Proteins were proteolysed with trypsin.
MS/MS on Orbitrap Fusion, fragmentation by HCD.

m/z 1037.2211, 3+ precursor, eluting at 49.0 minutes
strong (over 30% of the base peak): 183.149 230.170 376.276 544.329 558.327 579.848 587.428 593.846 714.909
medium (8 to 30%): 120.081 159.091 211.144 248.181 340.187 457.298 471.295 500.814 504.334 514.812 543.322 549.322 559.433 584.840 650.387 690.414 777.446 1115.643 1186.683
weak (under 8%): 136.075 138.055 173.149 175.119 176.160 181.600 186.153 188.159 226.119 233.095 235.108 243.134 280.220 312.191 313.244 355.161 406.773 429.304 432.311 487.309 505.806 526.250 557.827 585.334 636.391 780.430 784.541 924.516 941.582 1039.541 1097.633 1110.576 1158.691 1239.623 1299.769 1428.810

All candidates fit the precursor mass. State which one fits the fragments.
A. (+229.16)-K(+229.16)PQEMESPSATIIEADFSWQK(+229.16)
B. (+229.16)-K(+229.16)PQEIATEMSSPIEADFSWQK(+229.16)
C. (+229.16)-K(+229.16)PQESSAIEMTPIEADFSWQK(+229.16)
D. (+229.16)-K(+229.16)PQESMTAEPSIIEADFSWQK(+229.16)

C
b and y ions that find a matching peak: 12 for A, 12 for B, 22 for C and 13 for D.

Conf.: 99%
Peak annotations: 230.170 [cleaved tag] | 593.846 [b7^2+] | 558.327 [b6^2+] | 587.428 [b1] | 376.276 [y1] | 183.149 [internal-PI-28] | 714.909 [b9^2+] | 514.812 [b5^2+] | 549.322 [b6-18^2+] | 471.295 [b4^2+] | 504.334 [y2] | 650.387 [b8^2+] | 777.446 [y4] | 340.187 [internal-PIE] | 690.414 [y3] | 559.433 [a1] | 120.081 [imm. F] | 584.840 [b7-18^2+] | 1115.643 [b6] | 211.144 [internal-PI] | 1186.683 [b7] | 159.091 [imm. W] | 226.119 [internal-PQ] | 487.309 [y2-17] | 1039.541 [y6] | 924.516 [y5] | 406.773 [b3^2+] | 1158.691 [a7] | 1110.576 [y7] | 243.134 [internal-IE] | 505.806 [b5-18^2+] | 312.191 [internal-TPI] | 941.582 [b4] | 1299.769 [b8] | 526.250 [internal-PIEAD] | 233.095 [internal-MT] | 1097.633 [b6-18] | 1428.810 [b9] | 355.161 [internal-PQE] | 780.430 [b10^2+] | 235.108 [internal-FS] | 784.541 [a3] | 1239.623 [y8] | 585.334 [b7-17^2+]